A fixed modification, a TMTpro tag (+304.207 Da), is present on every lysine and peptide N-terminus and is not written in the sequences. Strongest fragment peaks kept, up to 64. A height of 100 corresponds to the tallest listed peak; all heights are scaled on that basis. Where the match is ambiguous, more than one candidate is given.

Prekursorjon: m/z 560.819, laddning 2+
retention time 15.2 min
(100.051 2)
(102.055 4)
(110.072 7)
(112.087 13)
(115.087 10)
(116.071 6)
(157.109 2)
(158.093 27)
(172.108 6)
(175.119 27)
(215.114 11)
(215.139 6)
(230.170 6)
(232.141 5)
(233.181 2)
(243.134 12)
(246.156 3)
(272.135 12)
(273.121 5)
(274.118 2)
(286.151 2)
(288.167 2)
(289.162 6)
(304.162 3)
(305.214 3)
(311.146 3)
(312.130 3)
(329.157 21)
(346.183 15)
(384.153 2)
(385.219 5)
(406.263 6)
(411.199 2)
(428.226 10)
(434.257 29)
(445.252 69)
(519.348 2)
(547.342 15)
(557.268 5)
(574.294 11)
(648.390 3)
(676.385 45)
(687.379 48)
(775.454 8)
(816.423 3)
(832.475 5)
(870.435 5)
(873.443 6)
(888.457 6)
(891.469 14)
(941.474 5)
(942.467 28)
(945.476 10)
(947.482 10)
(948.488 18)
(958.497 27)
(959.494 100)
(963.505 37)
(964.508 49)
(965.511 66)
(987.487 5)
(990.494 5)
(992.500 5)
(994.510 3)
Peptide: EIEVGGGR (prob. 99%)
Modifications: only the fixed ones; Chemical formula: C41[13C]7H82N12[15N]2O16; Monoisotopic mass: 1119.6209 Da; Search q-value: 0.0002; From protein: Small ribosomal subunit protein eS7 (Rps7, P62082); Location: 50-57; Residues the ladder does not order: none
Fragment ions:
imm. E	102.055
imm. R-17	112.087
y1-18	157.109
y1-17	158.093
y1	175.119
y2-17	215.114
IE-28 internal	215.139
y2	232.141
IE internal	243.134
y3-17	272.135
y3	289.162
whole tag	305.214
y4-17	329.157
y4	346.183
a1	406.263
y5-17	428.226
b1	434.257
y5	445.252
a2	519.348
b2	547.342
y6-17	557.268
y6	574.294
a3	648.390
b3	676.385
y7	687.379
b4	775.454
b5	832.475

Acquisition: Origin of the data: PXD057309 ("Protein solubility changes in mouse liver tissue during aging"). This sample is of Mus musculus origin. Sample details: run type: fraction series; material: liver; fraction: 15. Proteins were proteolysed with trypsin. The spectra come from Orbitrap Exploris 480, and fragmentation was by HCD.